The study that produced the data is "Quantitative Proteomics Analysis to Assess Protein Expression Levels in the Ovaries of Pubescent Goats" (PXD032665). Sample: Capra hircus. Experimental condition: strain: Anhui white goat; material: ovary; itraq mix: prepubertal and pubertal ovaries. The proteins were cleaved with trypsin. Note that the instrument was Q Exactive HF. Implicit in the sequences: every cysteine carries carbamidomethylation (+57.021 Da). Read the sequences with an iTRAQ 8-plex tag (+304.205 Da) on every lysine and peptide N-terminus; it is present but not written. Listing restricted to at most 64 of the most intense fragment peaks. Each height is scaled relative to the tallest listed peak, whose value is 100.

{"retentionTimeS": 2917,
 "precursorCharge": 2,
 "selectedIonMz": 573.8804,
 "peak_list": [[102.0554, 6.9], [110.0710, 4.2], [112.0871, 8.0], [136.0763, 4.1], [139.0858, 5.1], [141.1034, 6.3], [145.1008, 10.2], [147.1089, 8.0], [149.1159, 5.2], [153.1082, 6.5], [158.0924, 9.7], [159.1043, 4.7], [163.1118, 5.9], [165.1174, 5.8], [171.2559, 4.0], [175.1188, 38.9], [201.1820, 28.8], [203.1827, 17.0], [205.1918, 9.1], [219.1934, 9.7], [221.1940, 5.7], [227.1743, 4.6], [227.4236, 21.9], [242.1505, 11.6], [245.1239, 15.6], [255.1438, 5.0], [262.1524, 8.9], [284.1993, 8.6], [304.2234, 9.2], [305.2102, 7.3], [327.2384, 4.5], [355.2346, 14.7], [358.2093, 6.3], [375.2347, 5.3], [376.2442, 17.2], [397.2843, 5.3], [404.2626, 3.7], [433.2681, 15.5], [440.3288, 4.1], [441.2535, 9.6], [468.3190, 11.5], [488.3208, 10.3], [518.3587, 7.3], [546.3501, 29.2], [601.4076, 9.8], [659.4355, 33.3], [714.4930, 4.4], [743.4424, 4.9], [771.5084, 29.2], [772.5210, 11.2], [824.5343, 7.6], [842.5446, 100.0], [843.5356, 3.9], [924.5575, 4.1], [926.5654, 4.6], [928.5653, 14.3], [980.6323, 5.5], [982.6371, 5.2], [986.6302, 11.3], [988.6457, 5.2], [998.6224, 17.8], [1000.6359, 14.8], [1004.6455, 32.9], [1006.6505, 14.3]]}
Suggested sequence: AGLLLLSR, 90%
Error: +2.0 ppm
Intensity explained: 36%
Neutral mass: 1145.746 Da
Order not fixed by the main ion series: none
Annotated peaks: {"y1": 175.1188, "y2": 262.1524, "y3": 375.2347, "y4": 488.3208, "y5": 601.4076, "y6": 714.4930, "y7": 771.5084, "b1": 376.2442, "b2": 433.2681, "b3": 546.3501, "b4": 659.4355, "b5": 772.5210, "y1-NH3": 158.0924, "y2-NH3": 245.1239, "y3-NH3": 358.2093, "a3": 518.3587, "internal GLL": 284.1993, "Imm-R-NH3": 112.0871, "whole tag": 305.2102}